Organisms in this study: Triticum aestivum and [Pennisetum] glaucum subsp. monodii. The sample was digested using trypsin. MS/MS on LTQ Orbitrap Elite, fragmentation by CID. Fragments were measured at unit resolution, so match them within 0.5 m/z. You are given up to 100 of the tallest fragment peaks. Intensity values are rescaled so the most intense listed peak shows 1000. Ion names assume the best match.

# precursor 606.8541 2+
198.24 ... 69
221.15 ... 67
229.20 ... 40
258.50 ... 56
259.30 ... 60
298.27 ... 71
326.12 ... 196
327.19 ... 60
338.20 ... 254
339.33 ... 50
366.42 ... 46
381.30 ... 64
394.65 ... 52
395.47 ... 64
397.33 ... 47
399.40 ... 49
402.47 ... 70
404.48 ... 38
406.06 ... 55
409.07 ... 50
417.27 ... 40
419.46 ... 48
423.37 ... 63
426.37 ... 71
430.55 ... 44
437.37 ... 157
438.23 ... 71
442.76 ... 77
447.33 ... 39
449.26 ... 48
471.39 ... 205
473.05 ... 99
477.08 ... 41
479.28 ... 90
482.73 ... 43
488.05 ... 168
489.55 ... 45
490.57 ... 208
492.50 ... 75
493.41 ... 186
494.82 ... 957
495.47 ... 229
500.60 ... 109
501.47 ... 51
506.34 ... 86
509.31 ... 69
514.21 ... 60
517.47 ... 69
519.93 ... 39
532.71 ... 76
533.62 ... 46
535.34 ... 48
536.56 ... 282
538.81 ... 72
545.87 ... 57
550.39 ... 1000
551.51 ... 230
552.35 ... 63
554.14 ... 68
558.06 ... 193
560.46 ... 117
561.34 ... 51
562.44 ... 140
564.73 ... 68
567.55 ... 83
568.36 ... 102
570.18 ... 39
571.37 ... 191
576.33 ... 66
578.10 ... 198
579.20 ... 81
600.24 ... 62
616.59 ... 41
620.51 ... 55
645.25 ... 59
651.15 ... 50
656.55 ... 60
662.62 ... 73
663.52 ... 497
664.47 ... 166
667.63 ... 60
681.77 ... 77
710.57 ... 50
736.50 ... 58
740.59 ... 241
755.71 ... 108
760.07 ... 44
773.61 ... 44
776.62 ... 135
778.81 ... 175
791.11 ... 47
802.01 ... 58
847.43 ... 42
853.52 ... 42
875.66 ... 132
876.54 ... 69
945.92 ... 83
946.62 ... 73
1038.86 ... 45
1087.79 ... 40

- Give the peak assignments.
  - 550.39: b5 or y4
- 494.82: y8²⁺
- 663.52: y5
- 338.20: y2
- 664.47: y5 M+1
- 437.37: y3
- 776.62: b7
- 875.66: b8
- 876.54: b8 M+1
- 417.27: b4-H2O

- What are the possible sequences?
  1. (pyro)-QIPLDILVYR (confidence 0.99)

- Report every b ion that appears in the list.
  b7 and b8.